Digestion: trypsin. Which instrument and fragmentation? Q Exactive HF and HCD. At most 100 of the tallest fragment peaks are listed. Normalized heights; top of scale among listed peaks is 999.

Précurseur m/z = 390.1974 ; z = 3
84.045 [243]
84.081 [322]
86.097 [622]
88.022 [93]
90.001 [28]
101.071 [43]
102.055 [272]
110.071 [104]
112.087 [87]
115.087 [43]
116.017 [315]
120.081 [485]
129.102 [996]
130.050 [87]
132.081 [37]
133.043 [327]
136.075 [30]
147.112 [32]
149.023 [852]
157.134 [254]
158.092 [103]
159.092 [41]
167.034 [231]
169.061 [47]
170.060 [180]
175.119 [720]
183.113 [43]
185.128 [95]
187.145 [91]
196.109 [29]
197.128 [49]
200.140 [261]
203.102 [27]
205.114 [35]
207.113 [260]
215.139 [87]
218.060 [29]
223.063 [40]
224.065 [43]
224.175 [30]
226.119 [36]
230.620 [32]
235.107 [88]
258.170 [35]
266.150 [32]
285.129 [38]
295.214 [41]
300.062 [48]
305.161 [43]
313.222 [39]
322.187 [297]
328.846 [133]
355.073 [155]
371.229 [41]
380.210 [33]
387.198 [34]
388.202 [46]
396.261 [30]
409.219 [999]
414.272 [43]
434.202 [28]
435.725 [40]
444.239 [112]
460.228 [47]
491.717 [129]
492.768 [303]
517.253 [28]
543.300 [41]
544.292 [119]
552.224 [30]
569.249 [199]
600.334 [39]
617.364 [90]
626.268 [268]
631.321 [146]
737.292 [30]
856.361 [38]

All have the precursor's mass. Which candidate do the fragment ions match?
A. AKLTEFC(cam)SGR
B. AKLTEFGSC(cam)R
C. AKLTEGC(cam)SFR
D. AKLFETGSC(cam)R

Answer: C
Looking at matched b and y ions, we get 6 for A, 6 for B, 12 for C and 4 for D.

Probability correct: 99%
Annotated peaks: immonium E-H2O at 84.045 | immonium K-NH3 at 84.081 | immonium L/I at 86.097 | immonium E at 102.055 | immonium R-NH3 at 112.087 | immonium F at 120.081 | immonium C(cam) at 133.043 | y1-NH3 at 158.092 | y1 at 175.119 | b2-NH3 at 183.113 | y3-H2O++ at 196.109 | b2 at 200.140 | y3++ at 205.114 | y4++ at 285.129 | b3-H2O at 295.214 | y2-NH3 at 305.161 | b3 at 313.222 | y2 at 322.187 | b4-H2O at 396.261 | y3 at 409.219 | b4 at 414.272 | y4-NH3 at 552.224 | y4 at 569.249 | b6 at 600.334 | y5 at 626.268 | y7 at 856.361